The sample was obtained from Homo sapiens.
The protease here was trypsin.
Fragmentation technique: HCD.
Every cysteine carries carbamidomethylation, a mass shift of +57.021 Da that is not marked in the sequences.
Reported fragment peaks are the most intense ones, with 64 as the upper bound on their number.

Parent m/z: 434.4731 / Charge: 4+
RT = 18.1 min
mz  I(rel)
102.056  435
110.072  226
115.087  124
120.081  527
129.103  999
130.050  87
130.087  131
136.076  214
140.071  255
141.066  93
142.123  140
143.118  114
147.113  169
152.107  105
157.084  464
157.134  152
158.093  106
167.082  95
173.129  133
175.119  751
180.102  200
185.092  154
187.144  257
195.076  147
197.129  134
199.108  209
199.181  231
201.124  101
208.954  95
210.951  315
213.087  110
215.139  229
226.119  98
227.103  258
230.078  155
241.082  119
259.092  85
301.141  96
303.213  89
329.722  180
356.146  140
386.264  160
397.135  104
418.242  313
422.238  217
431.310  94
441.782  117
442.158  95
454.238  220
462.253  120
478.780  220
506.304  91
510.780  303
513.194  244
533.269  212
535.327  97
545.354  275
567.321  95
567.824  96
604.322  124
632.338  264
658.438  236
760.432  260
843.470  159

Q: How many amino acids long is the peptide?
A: Length: 15 residues.

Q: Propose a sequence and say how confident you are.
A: ETDNAAIIM[Oxidation]KVDKDR - confident

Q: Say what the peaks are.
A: y1 +R 175.12; y3 +KD 418.24; y4 +D 533.27; y5 +V 632.34; y6 +K 760.43; y7²⁺ +M[Oxidation] 454.24; y8²⁺ +I 510.78; y9²⁺ +I 567.32; y1-NH3 158.09; y7-CH4SO 843.47; y7-CH4SO²⁺ 422.24; y8-CH4SO²⁺ 478.78; y9-CH4SO²⁺ 535.33; b2-H2O 213.09; b4-H2O 442.16; b5-H2O 513.19; a1 102.06; y9²⁺ iso1 567.82

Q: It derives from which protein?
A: Glia maturation factor gamma (GMFG, O60234), residues 26 to 40.